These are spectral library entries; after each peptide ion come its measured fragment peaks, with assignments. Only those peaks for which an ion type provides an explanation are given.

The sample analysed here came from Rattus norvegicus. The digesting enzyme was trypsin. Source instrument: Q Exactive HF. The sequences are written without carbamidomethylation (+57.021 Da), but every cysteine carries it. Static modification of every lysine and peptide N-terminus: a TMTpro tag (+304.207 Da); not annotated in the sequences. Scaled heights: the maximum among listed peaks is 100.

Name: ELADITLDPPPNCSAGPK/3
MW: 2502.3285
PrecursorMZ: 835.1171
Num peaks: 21
305.214 6 whole tag
434.257 8 b1
451.320 13 y1
547.341 7 b2
548.374 19 y2
605.395 20 y3
618.378 9 b3
676.433 9 y4
733.406 39 b4
763.463 9 y5
846.489 23 b5
923.494 7 y6
929.527 16 b6-H2O
947.538 15 b6
1037.537 6 y7
1134.590 32 y8
1157.642 6 b8-H2O
1175.650 65 b8
1231.642 85 y9
1311.671 6 y10-NH3
1328.696 100 y10
Certainty: 99%

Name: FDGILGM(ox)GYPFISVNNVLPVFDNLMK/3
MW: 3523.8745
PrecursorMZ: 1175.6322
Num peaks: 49
120.081 6 imm(F)
136.076 18 imm(Y)
169.133 14 int PV-CO
197.128 10 int PV
205.064 7 int GM(ox)
217.133 27 int PF-CO
229.093 14 int NN
245.128 30 int PF
262.085 9 int GM(ox)G
305.214 8 whole tag
328.161 18 int VNN
358.212 12 int PFI
377.145 5 int FDN
415.194 7 int SVNN
427.233 19 int VNNV
445.244 9 int PFIS
451.320 48 y1
452.282 10 b1
459.224 10 int PVFD
567.310 29 b2
573.268 6 int PVFDN
582.360 52 y2
658.356 11 int PFISVN
686.351 14 int PVFDNL
695.444 19 y3
709.420 26 a4
737.415 82 b4
809.487 31 y4
822.505 5 a5
850.499 87 b5
907.521 58 b6
924.513 22 y5
990.559 12 b7-CH4SO
1047.579 21 b8-CH4SO
1054.555 40 b7
1071.583 33 y6
1093.565 5 b8-H2O
1111.577 63 b8
1170.651 6 y7
1210.642 38 b9-CH4SO
1246.646 31 a9
1250.683 11 y8-NH3
1256.628 6 b9-H2O
1267.703 100 y8
1274.640 100 b9
1380.788 28 y9
1454.764 5 b11-CH4SO
1518.763 10 b11
1631.844 7 b12
Certainty: 99%

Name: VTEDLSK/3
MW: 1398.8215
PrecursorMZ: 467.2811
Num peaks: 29
173.128 2 int LS-CO
183.113 2 int LS-H2O
201.123 10 int LS
203.102 2 int TE-CO
213.087 2 int TE-H2O
227.066 4 int ED-H2O
229.118 1 int DL
231.097 4 int TE
245.077 3 int ED
260.674 1 y2-H2O++
305.214 18 whole tag
328.114 2 int TED-H2O
346.124 5 int TED
376.288 12 a1
404.283 41 b1
451.320 51 y1
487.320 15 b2-H2O
505.330 21 b2
520.341 2 y2-H2O
538.352 77 y2
606.378 4 a3
616.362 4 b3-H2O
633.426 1 y3-H2O
634.373 20 b3
651.437 4 y3
731.389 4 b4-H2O
749.400 100 b4
766.462 3 y4
862.483 2 b5
Certainty: 99%